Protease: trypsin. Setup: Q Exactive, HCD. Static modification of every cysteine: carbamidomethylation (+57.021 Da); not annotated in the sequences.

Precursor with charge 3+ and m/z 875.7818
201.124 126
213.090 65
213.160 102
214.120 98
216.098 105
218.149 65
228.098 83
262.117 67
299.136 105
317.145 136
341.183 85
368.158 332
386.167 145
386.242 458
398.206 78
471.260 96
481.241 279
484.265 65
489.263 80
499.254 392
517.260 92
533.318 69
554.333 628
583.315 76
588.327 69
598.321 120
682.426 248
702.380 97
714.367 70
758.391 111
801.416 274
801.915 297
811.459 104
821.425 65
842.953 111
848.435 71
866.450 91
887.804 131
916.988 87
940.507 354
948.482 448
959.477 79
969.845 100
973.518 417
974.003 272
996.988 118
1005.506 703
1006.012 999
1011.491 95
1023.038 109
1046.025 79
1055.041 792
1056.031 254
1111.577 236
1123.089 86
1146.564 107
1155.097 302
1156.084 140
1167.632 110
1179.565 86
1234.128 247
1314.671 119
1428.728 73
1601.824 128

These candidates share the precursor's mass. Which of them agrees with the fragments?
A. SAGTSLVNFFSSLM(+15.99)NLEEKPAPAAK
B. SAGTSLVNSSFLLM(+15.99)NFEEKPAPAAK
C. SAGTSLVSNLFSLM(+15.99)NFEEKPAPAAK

A (SAGTSLVNFFSSLM(+15.99)NLEEKPAPAAK). Matched b and y ions: 19 for A, 15 for B and 15 for C.

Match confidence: 99%
Marked peaks: 1006.01 [y18++ 13C], 1055.04 [y19++], 1005.51 [y18++], 554.33 [y6], 386.24 [y4], 948.48 [y17++], 499.25 [b6-H2O], 940.51 [y9], 1155.10 [y21++], 801.92 [y15++ 13C], 801.42 [y15++], 682.43 [y7], 1234.13 [y23++], 1111.58 [y20++], 386.17 [b5-H2O], 317.15 [b4], 1601.82 [y15], 201.12 [y2-NH3], 598.32 [b7-H2O], 1314.67 [y12], 996.99 [y18-NH3++], 1167.63 [y11], 1023.04 [y19-CH4SO++], 299.14 [b4-H2O], 216.10 [b3], 811.46 [y8], 213.16 [internal-LV], 214.12 [internal-VN], 517.26 [b6], 489.26 [a6], 1046.03 [y19-H2O++], 262.12 [internal-NF], 218.15 [y2]